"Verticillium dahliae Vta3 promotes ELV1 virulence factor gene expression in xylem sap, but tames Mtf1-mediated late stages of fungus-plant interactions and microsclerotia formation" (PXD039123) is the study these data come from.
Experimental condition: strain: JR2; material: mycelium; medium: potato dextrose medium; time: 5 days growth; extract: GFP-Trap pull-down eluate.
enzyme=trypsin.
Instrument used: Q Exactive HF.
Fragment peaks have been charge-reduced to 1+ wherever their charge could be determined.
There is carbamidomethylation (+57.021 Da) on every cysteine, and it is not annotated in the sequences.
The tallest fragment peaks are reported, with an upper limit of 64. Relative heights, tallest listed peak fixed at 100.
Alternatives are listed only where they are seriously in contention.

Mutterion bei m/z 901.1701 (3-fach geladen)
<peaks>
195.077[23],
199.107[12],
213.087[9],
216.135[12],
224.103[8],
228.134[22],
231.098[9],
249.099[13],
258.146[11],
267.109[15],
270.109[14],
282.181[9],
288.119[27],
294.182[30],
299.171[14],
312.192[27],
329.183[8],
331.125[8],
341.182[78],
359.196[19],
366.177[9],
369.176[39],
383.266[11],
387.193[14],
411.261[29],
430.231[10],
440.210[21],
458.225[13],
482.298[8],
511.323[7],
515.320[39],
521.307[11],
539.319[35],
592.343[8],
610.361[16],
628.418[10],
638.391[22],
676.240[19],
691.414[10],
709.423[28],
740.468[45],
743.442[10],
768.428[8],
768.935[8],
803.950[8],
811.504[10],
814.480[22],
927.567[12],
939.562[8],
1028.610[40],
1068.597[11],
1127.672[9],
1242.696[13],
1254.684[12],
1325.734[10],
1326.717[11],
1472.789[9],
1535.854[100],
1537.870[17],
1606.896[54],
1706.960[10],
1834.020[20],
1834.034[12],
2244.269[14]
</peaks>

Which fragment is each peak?
515.320 → y(5)
740.468 → y(7)
811.504 → y(8)
939.562 → y(9)
1068.597 → y(10)
1254.684 → y(11)
1325.734 → y(12)
1535.854 → y(14)
768.428 → y(14)++
1606.896 → y(15)
803.950 → y(15)++
1834.020 → y(18)
2244.269 → y(22)
231.098 → b(2)
288.119 → b(3)
387.193 → b(4)
458.225 → b(5)
213.087 → b(2)-H2O
270.109 → b(3)-H2O
369.176 → b(4)-H2O
440.210 → b(5)-H2O
359.196 → a(4)
430.231 → a(5)
199.107 → int PT
216.135 → int SK
228.134 → int GVA
258.146 → int TGV
282.181 → int API
294.182 → int PTL-H2O
299.171 → int GAVA
312.192 → int PTL
329.183 → int TGVA
411.261 → int PTLV
539.319 → int PTLVGA
768.935 → y(14)++ isotope

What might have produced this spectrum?
ETGVAPTLVGAVAPIAWEQAPKPISKA, probability 99%

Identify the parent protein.
Aldo-keto reductase ausK (BJF96_g7746, A0A2J8ES32), residues 357 to 383.